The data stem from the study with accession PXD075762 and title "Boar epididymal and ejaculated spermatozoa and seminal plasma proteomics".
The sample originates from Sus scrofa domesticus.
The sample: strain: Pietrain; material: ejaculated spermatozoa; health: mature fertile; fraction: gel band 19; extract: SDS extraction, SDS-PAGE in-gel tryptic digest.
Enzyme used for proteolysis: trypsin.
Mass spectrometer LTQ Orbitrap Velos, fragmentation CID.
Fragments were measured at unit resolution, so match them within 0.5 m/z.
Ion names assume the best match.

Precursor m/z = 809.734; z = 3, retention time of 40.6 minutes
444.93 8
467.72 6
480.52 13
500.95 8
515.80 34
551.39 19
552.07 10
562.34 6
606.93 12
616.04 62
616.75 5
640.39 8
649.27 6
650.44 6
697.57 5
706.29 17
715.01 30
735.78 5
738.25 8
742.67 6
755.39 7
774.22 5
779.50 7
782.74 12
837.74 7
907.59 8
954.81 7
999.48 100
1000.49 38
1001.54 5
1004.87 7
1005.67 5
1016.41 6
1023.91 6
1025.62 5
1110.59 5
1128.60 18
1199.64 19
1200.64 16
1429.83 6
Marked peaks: 640.39 [y5], 755.39 [y6 +D], 999.48 [y8 +PF], 1128.60 [y9 +E], 1199.64 [y10 +A], 742.67 [y14^2+], 715.01 [b15^2+], 1110.59 [y9-H2O], 1000.49 [y8 M+1], 1200.64 [y10 M+1]
Match: [Gln->pyro-Glu]-QSPPKKPTPAAAAAEPFDNSTYR - probable, 90%
Modified residues: cyclisation to pyroglutamate on the N-terminus
Formula: C108H163N29O35
Matched intensity: 44%
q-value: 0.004
From protein: NADH dehydrogenase [ubiquinone] flavoprotein 3, mitochondrial (A0A480TFA5)
Position in protein: 77-99
Order not fixed by the main ion series: Q1-P9, P16-F17, N19-R23